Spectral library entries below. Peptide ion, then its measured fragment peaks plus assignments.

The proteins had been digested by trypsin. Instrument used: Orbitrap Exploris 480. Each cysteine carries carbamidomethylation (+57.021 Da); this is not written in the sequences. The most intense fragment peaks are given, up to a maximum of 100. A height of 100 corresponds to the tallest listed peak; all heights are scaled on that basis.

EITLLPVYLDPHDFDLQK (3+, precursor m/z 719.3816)
[110.071, 5%] "imm H" / [120.081, 21%] "imm F" / [129.102, 14%] "y(1)-H2O" / [130.086, 6%] "y(1)-NH3" / [136.076, 25%] "imm Y" / [147.113, 9%] "y(1)"
[169.134, 16%] / [173.128, 4%] / [175.119, 9%] / [183.149, 4%] / [187.144, 8%] / [193.097, 4%]
[195.113, 4%] / [197.128, 25%] / [198.149, 15%] / [199.181, 15%] / [201.123, 8%] / [204.134, 10%]
[211.144, 4%] / [213.160, 5%] / [215.139, 34%] "a(2)" / [227.103, 6%] / [227.176, 11%] / [229.119, 6%]
[243.134, 10%] "b(2)" / [244.093, 4%] / [249.160, 4%] / [261.161, 5%] / [275.172, 13%] "y(2)" / [308.161, 5%]
[310.213, 4%] "internal-LPV" / [324.156, 18%] / [326.171, 18%] "b(3)-H2O" / [326.244, 4%] / [331.141, 5%] / [344.181, 7%] "b(3)"
[349.149, 4%] / [360.192, 13%] "internal-PVY" / [374.241, 8%] / [392.181, 4%] "internal-YLD" / [395.229, 5%] / [402.245, 5%]
[411.260, 5%] / [421.245, 4%] / [423.224, 6%] / [430.210, 5%] / [439.255, 10%] "b(4)-H2O" / [457.267, 5%] "b(4)"
[473.276, 4%] "internal-LPVY" / [480.246, 5%] / [531.289, 14%] / [543.292, 7%] / [561.304, 7%] / [588.303, 14%] "internal-PVYLD"
[589.283, 5%] / [601.283, 7%] / [612.241, 5%] "internal-PHDFD" / [617.324, 17%] / [656.376, 9%] / [657.365, 6%]
[659.348, 31%] / [674.387, 9%] / [714.365, 13%] / [725.325, 4%] "internal-PHDFDL" / [730.410, 14%] / [756.395, 4%]
[765.377, 6%] "y(6)" / [770.447, 7%] / [772.431, 30%] / [787.471, 7%] / [813.435, 21%] / [853.387, 6%]
[885.515, 16%] / [893.471, 10%] / [902.431, 8%] "y(7)" / [926.524, 6%] / [942.476, 4%] / [950.494, 35%]
[981.468, 5%] "y(8)-H2O" / [997.537, 4%] / [999.487, 80%] "y(8)" / [1014.559, 17%] / [1038.535, 6%] / [1049.564, 15%]
[1055.563, 17%] / [1098.545, 4%] / [1114.513, 7%] "y(9)" / [1115.525, 8%] "y(9) isotope" / [1127.638, 9%] / [1160.601, 4%]
[1168.644, 4%] / [1178.598, 4%] / [1199.537, 4%] / [1226.715, 6%] / [1227.571, 6%] / [1275.657, 29%]
[1372.713, 100%] / [1390.662, 21%] "y(11)" / [1586.781, 26%] "y(13)" / [1940.066, 5%]
Est. probability: 99%